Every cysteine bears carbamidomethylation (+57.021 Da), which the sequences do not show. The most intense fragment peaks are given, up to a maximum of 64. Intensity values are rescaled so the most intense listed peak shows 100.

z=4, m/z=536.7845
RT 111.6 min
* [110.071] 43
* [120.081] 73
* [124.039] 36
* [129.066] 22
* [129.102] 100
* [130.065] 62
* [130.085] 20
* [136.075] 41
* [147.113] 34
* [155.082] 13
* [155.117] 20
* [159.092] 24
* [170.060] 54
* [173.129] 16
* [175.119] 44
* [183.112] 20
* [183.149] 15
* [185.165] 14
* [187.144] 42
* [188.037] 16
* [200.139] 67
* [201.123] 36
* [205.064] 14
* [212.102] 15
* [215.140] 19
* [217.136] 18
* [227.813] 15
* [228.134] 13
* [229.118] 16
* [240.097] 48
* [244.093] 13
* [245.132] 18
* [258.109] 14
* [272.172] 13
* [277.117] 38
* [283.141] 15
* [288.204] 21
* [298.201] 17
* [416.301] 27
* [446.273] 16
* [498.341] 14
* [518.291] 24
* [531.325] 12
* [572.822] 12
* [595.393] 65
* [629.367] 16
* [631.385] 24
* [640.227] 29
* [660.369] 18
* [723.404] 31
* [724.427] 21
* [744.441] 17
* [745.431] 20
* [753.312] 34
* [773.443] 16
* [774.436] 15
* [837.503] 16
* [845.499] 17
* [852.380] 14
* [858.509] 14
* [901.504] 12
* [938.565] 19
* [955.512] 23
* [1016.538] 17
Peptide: NIENEVSTLKDQLEDLRK (confidence 0.99)
Chemical formula: C90H154N26O34
Calculated mass: 2143.1121 Da
Precursor error: -1.5 ppm
Intensity explained: 24%
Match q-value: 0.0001
Source protein: Rho-associated protein kinase 1 (Rock1, P70335)
Residues: 511-528
Observed mass: 2143.109 Da
Order taken from the database: N1-I2, E3-V6, S7-T8, L16-R17
Fragment annotation: 129.102 y1-H2O, 200.139 a2, 147.113 y1, 723.404 y12++, 416.301 y3, 130.085 y1-NH3, 660.369 y5, 1016.538 y8, 629.367 y10++, 773.443 y6, 228.134 b2, 901.504 y7, 531.325 y4, 572.822 y9++

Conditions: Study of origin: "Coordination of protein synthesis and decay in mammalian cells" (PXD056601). This one is from Mus musculus. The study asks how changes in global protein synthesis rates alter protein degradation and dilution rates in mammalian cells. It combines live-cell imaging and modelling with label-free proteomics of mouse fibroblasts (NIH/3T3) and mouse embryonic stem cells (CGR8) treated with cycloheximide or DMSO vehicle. Protease used: trypsin. Instrument: Orbitrap Exploris 480, HCD.